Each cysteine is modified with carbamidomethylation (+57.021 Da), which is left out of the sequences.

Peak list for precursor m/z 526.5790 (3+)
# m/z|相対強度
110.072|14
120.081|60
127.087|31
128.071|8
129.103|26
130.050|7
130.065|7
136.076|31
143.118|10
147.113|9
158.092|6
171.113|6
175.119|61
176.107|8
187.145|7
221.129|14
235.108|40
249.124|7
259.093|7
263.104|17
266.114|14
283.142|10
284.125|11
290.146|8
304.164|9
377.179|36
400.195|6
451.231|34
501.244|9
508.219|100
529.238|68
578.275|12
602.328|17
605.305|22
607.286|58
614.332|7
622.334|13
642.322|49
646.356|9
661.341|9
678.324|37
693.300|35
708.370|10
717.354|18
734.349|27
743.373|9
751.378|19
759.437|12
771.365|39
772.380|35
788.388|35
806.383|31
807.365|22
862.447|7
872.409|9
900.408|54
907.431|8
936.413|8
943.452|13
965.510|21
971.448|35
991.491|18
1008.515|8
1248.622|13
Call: RENELEEAVMSDR (0.99)
PTMs: none
Precursor error: +0.0 ppm
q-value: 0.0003
Stretches of unproven order: R1-N3
Peaks accounted for: 508.219: y(4) | 529.238: b(4) | 175.119: y(1) | 607.286: y(5) | 900.408: b(7) | 642.322: b(5) | 771.365: b(6) | 678.324: y(6) | 377.179: y(3) | 693.300: b(12)-H2O²⁺ | 971.448: b(8) | 807.365: y(7) | 943.452: a(8) | 143.118: AV-CO internal | 743.373: a(6) | 872.409: a(7) | 501.244: a(4) | 936.413: y(8) | 290.146: y(2) | 259.093: EE internal | 171.113: AV internal | 158.092: y(1)-NH3 | 400.195: b(3)

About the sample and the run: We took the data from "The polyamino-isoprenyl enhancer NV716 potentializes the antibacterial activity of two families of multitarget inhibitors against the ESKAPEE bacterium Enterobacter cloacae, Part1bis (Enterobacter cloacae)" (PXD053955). Organism(s): Enterobacter cloacae. Recorded for this sample: strain: ATCC 23355; material: cell lysate; extract: streptavidin enrichment of click-labelled proteins. For digestion, trypsin was used. Acquisition instrument: Q Exactive Plus. Note that fragments of known charge are reported as if singly charged.